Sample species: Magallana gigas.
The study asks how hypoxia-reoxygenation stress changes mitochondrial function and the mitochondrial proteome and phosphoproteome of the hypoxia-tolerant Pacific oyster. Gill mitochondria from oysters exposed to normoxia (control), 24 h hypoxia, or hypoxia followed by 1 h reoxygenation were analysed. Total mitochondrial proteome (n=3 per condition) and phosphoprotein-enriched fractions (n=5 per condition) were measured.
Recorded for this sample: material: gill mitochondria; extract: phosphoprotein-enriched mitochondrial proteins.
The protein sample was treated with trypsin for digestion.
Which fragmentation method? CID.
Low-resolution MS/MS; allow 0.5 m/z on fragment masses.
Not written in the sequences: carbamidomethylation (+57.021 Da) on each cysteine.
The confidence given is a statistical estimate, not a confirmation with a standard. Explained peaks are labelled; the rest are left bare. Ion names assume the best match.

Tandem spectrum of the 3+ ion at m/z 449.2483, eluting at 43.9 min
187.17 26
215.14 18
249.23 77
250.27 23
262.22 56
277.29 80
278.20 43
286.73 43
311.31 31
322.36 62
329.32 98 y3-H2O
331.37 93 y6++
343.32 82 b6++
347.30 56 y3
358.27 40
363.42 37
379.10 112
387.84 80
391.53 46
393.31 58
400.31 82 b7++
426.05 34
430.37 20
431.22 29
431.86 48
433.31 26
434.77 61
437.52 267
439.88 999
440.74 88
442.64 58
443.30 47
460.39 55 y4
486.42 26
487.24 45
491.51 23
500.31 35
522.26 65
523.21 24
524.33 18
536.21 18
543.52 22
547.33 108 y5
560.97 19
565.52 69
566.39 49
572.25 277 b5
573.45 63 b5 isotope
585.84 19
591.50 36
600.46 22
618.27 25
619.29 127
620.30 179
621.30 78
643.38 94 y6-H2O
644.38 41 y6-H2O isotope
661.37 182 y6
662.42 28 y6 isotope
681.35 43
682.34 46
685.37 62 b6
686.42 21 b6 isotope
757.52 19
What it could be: {"KQEGEINSLSLK": "99%"}
Molecular formula: C57H100N16O21
Calculated monoisotopic mass: 1344.7249 Da
Mass error: -1.4 ppm
Explained intensity: 28%
Bond coverage: 5 of 11